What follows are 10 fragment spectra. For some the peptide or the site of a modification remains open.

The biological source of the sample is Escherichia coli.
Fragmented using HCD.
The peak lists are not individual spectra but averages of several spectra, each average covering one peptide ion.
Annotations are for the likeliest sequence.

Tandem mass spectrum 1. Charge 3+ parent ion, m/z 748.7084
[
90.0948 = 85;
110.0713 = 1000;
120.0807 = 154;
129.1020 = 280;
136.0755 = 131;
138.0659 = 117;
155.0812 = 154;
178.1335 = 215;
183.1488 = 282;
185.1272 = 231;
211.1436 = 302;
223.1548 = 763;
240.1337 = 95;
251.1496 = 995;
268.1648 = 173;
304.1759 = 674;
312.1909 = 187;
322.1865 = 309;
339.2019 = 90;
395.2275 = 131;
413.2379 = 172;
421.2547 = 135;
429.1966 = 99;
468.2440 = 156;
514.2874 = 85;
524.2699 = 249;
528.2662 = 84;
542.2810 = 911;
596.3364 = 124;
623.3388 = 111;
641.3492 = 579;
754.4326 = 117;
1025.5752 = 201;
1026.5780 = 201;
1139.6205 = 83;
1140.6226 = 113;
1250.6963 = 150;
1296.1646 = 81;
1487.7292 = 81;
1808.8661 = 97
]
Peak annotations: immonium H at 110.0713; immonium F at 120.0807; y1+ at 185.1272; a2+ at 223.1548; b2+ at 251.1496; b3-H2O+ at 304.1759; b3+ at 322.1865; b4+ at 421.2547; y9+ at 1025.5752; y9+ isotope at 1026.5780; y10+ at 1139.6205; y10+ isotope at 1140.6226
Proposed sequence: HLAVSSFSM(ox)ENPQGFGLLQR(+10) (highly likely, 90%)
Monoisotopic mass: 2243.1033 Da

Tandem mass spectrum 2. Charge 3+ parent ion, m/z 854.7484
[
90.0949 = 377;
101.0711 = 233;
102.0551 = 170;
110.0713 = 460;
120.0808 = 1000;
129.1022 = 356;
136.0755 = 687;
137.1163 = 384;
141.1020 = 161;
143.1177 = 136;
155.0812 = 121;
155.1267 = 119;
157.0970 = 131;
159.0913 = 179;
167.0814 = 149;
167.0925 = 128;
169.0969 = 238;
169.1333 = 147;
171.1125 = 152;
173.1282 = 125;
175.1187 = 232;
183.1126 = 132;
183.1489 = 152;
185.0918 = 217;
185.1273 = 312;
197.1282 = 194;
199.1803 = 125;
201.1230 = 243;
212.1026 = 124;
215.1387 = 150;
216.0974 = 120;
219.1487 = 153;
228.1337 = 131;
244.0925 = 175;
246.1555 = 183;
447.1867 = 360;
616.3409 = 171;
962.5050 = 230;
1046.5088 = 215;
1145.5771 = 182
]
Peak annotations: immonium Q at 101.0711; immonium E at 102.0551; immonium F at 120.0808; b3++ at 167.0814; y1+ at 175.1187; y2+ at 246.1555; internal PSFD at 447.1867; y5+ at 616.3409; y9+ at 1046.5088; y10+ at 1145.5771
Proposed sequence: M(ox)KGEEK(+8)MPSFDIVSEVDLQEAR (about even, 60%); else MKGEEK(+8)M(ox)PSFDIVSEVDLQEAR (less likely, 30%)

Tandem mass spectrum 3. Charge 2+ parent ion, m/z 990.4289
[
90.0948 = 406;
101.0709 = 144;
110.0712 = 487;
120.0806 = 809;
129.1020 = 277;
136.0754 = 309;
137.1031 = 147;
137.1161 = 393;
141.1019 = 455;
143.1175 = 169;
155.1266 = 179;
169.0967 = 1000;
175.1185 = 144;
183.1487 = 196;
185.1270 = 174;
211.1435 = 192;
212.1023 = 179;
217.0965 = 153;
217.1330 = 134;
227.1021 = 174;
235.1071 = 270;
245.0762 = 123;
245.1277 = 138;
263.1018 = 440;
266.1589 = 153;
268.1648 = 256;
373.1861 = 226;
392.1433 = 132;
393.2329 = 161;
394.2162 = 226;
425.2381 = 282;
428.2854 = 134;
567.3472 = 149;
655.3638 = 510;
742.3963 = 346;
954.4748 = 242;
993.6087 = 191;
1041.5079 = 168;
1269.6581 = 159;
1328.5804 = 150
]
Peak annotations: immonium Q at 101.0709; immonium F at 120.0806; a2+ at 235.1071; b2+ at 263.1018; b3+ at 392.1433
Proposed sequence: FDEPAVN(deam)GDSPDSPFQQK(deam) (about even, 40%); else FDEPAVNGDSPDSPFQQ(deam)K(deam) (less likely, 10%); else FDEPAVNGDSPDSPFQ(deam)QK(deam) (less likely, 5%)

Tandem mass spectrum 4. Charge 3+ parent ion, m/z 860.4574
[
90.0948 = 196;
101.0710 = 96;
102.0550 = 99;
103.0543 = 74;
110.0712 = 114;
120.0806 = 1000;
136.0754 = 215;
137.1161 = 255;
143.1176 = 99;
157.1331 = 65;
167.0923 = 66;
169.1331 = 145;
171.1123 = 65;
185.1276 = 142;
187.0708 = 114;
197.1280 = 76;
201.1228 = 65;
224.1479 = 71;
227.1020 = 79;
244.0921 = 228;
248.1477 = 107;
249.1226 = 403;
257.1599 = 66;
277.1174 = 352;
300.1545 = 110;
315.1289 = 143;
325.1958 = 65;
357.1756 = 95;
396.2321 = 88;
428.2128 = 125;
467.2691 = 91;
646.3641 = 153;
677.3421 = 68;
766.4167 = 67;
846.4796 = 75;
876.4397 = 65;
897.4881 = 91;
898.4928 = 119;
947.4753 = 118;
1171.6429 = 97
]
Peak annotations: immonium Q at 101.0710; immonium H at 110.0712; immonium F at 120.0806; a2+ at 157.1331; b2+ at 185.1276; b3+ at 300.1545; internal ADQ at 315.1289; internal DQL at 357.1756; b4+ at 428.2128; y17-H2O++ at 876.4397
Proposed sequence: IADQLIVGGGIANTFIAAQGH(cam)D(cam)VGK (less likely, 35%); else IADQLIVGGGIANTFIAAQGH(cam)DVGK(cam) (less likely, 20%)

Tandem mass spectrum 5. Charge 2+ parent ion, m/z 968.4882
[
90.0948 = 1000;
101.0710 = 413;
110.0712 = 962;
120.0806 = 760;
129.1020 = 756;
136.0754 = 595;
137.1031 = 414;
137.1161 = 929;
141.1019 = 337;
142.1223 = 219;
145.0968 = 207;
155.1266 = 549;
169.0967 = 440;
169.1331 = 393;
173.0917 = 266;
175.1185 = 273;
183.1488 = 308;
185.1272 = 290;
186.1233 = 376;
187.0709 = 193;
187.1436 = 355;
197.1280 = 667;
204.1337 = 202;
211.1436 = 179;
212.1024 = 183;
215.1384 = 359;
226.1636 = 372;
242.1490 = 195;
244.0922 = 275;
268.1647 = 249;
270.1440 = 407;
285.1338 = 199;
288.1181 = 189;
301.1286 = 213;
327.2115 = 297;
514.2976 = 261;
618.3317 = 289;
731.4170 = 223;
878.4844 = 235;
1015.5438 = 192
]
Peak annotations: immonium Q at 101.0710; immonium H at 110.0712; immonium F at 120.0806; immonium Y at 136.0754; y1-H2O+ at 137.1161; internal TA-CO at 145.0968; y1+ at 155.1266; internal TA at 173.0917; internal AD at 187.0709; a2+ at 187.1436; b2-H2O+ at 197.1280; b2+ at 215.1384; y2+ at 226.1636; internal DQ at 244.0922; b3-H2O+ at 268.1647; internal HF at 285.1338; internal TAD at 288.1181; internal YH at 301.1286; y3+ at 327.2115; y6+ at 618.3317; y7+ at 731.4170; y8+ at 878.4844; y9+ at 1015.5438
Proposed sequence: LTADQTQYHFLSGFTAK(+8) (almost certain, 99%)
Monoisotopic mass: 1934.9618 Da

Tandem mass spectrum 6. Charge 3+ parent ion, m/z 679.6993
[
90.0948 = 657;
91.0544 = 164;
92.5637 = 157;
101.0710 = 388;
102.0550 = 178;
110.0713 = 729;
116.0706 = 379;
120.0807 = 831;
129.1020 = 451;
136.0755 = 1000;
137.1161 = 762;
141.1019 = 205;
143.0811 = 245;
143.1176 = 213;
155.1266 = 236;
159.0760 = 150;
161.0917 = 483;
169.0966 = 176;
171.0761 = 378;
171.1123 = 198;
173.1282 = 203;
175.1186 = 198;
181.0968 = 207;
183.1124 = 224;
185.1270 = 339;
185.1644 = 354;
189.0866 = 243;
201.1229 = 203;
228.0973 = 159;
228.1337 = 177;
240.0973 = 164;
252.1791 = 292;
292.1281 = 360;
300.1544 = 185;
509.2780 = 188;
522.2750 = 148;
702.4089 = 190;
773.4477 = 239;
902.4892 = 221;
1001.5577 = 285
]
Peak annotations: immonium Q at 101.0710; immonium E at 102.0550; immonium Y at 136.0755; y1-H2O+ at 137.1161; y1+ at 155.1266; a2+ at 161.0917; b2-H2O+ at 171.0761; b2+ at 189.0866; y2+ at 252.1791; internal VEA at 300.1544; y5+ at 509.2780; y7+ at 702.4089; y8+ at 773.4477; y9+ at 902.4892; y10+ at 1001.5577
Proposed sequence: TSSTGLVYQVVEAGK(+8)GEAPK(+8) (highly likely, 90%)
Monoisotopic mass: 2036.0761 Da

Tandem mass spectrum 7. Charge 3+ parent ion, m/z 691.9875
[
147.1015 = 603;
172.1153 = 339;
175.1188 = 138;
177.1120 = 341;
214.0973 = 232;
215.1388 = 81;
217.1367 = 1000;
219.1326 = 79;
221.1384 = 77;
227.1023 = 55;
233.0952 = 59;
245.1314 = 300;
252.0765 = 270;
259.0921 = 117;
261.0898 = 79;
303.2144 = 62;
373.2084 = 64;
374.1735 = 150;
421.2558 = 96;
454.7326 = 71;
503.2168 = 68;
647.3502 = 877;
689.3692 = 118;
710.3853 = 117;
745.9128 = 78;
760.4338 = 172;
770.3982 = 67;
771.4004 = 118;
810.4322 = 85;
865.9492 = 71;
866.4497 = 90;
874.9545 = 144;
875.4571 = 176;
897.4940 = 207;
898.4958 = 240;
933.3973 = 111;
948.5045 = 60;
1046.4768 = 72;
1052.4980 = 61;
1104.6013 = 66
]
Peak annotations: y1+ at 175.1188; a2+ at 217.1367; internal PE at 227.1023; b2+ at 245.1314; internal EE at 259.0921; b3+ at 374.1735; y3+ at 421.2558; b4+ at 503.2168; y5+ at 647.3502; y6+ at 760.4338; y7+ at 897.4940
Proposed sequence: MLEEIS(ph)S(ph)VKHIPEFVR (almost certain, 99%)
Monoisotopic mass: 2072.9407 Da

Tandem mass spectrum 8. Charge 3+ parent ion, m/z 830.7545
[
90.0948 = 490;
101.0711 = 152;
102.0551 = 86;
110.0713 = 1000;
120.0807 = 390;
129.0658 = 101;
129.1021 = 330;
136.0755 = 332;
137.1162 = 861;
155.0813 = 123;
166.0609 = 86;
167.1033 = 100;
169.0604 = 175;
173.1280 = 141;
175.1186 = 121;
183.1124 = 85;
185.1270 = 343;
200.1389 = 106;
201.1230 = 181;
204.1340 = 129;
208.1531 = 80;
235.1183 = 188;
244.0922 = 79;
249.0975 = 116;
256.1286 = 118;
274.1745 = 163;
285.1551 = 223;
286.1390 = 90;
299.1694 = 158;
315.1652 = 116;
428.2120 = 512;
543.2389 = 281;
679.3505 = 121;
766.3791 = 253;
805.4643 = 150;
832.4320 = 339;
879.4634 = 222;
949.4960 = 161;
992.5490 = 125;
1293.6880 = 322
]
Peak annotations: immonium Q at 101.0711; immonium H at 110.0713; immonium F at 120.0807; immonium Y at 136.0755; y1+ at 185.1270; b3+ at 286.1390; y6+ at 805.4643; y10+ at 1293.6880
Proposed sequence: GDIDANAFQHKPYLDQQLK(+8)DR(+10) (about even, 60%)

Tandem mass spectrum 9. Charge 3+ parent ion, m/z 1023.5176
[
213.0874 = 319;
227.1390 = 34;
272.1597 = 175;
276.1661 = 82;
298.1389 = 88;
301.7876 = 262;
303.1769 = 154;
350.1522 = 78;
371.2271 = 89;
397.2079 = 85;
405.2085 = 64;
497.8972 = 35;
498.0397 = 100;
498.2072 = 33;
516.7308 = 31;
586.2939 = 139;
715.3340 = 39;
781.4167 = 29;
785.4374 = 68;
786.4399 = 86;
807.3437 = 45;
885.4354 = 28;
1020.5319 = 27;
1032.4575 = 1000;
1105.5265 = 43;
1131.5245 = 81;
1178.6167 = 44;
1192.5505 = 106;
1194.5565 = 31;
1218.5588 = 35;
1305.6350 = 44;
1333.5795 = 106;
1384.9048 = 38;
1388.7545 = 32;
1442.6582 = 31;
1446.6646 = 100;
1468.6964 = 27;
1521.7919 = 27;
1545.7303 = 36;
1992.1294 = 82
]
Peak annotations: b2+ at 227.1390; internal SIA at 272.1597; y2+ at 276.1661; y3+ at 405.2085; y9++ at 516.7308; y13-NH3++ at 715.3340; y7+ at 807.3437; y9+ at 1032.4575; y10+ at 1131.5245; y11+ at 1218.5588; y12+ at 1333.5795; y13+ at 1446.6646; y14+ at 1545.7303
Proposed sequence: (ac)-ALVENSIATVQAGAGVVLDSVPQSEADETR (highly likely, 90%)
Monoisotopic mass: 3067.5310 Da

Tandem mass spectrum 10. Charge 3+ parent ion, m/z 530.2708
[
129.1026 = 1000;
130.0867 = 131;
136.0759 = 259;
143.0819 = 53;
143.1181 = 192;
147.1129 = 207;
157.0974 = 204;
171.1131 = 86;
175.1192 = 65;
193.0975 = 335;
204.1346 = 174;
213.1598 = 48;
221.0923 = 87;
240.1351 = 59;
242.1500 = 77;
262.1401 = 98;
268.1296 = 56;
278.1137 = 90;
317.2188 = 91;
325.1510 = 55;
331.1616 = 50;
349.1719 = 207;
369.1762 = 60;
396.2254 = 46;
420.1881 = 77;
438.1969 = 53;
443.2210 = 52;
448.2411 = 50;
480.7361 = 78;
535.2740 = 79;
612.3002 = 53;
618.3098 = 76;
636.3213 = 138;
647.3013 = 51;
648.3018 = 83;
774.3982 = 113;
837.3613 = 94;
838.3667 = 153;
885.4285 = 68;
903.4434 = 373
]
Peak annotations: y1-H2O+ at 129.1026; y1-NH3+ at 130.0867; a2+ at 143.1181; y1+ at 147.1129; b2+ at 171.1131; y2+ at 204.1346; b3+ at 242.1500
Proposed sequence: AVAAAAGAHVHDWQGK (highly likely, 90%)
Monoisotopic mass: 1587.7906 Da